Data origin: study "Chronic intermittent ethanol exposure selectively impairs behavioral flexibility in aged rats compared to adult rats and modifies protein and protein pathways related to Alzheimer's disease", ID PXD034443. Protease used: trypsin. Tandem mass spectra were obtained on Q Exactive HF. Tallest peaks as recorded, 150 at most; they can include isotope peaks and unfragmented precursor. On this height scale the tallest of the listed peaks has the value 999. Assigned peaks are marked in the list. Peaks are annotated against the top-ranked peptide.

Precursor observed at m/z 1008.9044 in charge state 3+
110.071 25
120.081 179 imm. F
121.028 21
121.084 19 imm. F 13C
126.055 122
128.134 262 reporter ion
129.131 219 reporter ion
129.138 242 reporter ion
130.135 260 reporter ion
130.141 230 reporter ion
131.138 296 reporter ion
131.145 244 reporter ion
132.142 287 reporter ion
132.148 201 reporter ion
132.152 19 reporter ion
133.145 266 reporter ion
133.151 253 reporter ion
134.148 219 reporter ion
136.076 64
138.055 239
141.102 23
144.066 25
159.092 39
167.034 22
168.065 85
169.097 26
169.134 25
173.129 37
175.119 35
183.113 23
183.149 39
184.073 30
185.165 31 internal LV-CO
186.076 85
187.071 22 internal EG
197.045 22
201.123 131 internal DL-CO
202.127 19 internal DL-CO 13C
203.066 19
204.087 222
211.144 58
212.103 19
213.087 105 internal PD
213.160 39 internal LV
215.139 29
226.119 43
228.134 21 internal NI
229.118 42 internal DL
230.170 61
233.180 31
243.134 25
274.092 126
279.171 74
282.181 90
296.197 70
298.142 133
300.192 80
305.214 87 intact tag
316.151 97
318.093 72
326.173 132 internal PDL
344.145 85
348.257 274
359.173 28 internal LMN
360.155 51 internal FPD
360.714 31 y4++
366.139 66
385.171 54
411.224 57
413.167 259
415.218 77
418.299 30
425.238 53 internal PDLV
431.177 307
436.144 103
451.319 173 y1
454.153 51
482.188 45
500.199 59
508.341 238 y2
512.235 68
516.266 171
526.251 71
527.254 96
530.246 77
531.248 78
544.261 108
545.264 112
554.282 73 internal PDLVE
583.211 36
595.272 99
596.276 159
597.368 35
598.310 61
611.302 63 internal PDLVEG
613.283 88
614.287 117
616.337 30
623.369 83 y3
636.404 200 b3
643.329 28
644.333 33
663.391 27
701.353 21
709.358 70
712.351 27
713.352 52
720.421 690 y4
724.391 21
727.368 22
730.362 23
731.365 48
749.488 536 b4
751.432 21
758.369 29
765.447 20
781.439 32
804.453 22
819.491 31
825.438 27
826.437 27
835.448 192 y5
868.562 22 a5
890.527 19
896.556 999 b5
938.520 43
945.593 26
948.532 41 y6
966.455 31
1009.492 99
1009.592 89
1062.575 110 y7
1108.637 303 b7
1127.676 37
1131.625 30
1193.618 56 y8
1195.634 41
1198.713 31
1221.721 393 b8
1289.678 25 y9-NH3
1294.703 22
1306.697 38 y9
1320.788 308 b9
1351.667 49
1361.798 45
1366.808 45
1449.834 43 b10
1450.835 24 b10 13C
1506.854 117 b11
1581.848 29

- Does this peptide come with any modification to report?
  Yes, modified as follows: a TMTpro tag on the N-terminus, deamidation on N20 and a TMTpro tag on K22.

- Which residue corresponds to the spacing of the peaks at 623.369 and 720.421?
  The step is 97.052; proline (P) has residue mass 97.053 and matches it.

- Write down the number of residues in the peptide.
  22 residues in total.

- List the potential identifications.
  [TMTpro]-FALIFPDLVEGLVLMNIDPN[Deamidated]GK[TMTpro] (prob. 0.99)

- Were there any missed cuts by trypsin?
  No missed sites.

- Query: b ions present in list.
  b3, b4, b5, b7, b8, b9, b10 and b11.

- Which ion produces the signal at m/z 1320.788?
  The peak at m/z 1320.788 is the ion b9, which here means the first 9 residues (FALIFPDLV), charge 1+.